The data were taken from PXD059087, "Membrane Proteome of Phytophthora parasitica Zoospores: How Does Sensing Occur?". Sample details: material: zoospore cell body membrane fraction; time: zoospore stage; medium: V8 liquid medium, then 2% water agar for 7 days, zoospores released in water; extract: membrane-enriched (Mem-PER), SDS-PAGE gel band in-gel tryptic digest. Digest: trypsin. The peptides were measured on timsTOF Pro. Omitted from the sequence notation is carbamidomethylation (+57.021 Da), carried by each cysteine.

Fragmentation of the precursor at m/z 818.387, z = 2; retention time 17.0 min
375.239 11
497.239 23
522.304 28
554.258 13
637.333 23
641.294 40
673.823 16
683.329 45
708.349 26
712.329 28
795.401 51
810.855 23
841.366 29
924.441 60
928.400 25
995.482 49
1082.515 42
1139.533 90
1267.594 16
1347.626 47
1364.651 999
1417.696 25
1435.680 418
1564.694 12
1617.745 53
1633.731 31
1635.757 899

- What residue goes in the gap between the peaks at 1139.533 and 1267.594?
  Gap: 128.061 | Match: glutamine (Q) | Residue mass: 128.059

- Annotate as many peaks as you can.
  375.24 is y3+ | 522.30 is y4+ | 637.33 is y5+ | 795.40 is y7+ | 924.44 is y8+ | 995.48 is y9+ | 1082.52 is y10+ | 1139.53 is y11+ | 1267.59 is y12+ | 1364.65 is y13+ | 1435.68 is y14+ | 497.24 is b5+ | 554.26 is b6+ | 641.29 is b7+ | 712.33 is b8+ | 841.37 is b9+ | 928.40 is b10+ | 1347.63 is y13-NH3+ | 673.82 is y13-H2O++ | 1635.76 is precursor+

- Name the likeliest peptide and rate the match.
  AEAPQGSAESADFVTR [99%]

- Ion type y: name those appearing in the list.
  y3, y4, y5, y7, y8, y9, y10, y11, y12, y13 and y14.

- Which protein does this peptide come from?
  1,3-beta-glucan synthase (L914_12095, W2N3C9), residues 78 to 93; number of other genes with the same peptide: 3.

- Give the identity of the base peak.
  m/z 1364.651 corresponds to y13+, i.e. the last 13 residues (PQGSAESADFVTR), charge 1+.

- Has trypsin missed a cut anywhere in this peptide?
  None present.